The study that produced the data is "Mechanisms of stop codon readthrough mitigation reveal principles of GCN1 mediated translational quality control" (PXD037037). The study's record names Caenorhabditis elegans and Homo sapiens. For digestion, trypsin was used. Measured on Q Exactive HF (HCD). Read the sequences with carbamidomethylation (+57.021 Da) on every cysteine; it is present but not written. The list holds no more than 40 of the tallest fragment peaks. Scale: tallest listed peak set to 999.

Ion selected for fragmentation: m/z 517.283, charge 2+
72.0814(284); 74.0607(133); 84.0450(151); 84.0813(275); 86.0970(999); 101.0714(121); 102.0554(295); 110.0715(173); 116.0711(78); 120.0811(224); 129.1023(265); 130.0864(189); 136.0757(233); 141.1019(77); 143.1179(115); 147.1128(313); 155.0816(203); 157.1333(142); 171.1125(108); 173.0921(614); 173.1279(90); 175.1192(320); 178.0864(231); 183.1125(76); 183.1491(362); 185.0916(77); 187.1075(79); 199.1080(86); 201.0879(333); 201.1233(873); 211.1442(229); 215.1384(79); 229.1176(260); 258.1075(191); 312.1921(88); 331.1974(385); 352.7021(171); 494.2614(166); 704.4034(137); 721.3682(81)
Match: DITPIYPSK [98%]
Chemical formula: C48H76N10O15
Bonds covered: 5 of 8
Neutral mass: 1032.551 Da
Order not shown by the fragments: D1-I2, P4-I5, P7-S8
Ions assigned: immonium T = 74.06, immonium K-NH3 = 84.08, immonium L/I = 86.10, y(1)-H2O = 129.10, y(1)-NH3 = 130.09, immonium Y = 136.08, y(1) = 147.11, internal-TP-CO = 171.11, internal-PI-CO = 183.15, internal-PS = 185.09, internal-TP = 199.11, a(2) = 201.12, internal-PI = 211.14, internal-IT = 215.14, b(2) = 229.12, internal-ITP = 312.19, y(3) = 331.20, y(6)++ = 352.70, y(4) = 494.26, y(6) = 704.40